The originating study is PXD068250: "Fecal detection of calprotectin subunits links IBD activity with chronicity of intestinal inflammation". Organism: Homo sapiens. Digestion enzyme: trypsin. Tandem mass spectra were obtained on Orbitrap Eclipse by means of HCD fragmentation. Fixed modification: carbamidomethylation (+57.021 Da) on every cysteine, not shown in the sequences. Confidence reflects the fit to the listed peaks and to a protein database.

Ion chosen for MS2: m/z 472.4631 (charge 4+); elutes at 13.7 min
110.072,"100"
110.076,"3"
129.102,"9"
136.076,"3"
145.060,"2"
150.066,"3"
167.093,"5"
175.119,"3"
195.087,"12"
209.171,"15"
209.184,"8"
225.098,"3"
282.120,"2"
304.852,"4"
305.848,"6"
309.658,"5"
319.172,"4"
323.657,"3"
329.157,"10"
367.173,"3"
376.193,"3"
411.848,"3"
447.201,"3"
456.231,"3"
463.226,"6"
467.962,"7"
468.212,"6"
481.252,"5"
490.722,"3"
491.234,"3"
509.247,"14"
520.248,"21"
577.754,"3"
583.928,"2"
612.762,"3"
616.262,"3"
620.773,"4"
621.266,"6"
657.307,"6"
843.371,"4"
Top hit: HGSGLGHSSSHGQ(+0.98)HGSGSGR (confidence 0.95)
Modifications: deamidation on Q13
Formula: C73H111N31O29
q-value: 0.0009
From protein: Hornerin (HRNR, Q86YZ3)
Taxon: Homo sapiens
Order not fixed by the main ion series: G4-G6, G12-Q13, S18-G19
Peak identities: y1 (175.12), y3 (319.17), y4 (376.19), y5 (463.23), y6 (520.25), y7 (657.31), y7++ (329.16), y9 (843.37), y10++ (490.72), y12++ (577.75), y13++ (621.27), y19+++ (583.93), b2 (195.09), b3 (282.12), b6 (509.25), b7++ (323.66), b8++ (367.17), b6-H2O (491.23), a2 (167.09), a6 (481.25), p-H2O++++ (467.96), int GS (145.06), int HS (225.10), imm(H) (110.07), p-H2O++++ iso1 (468.21)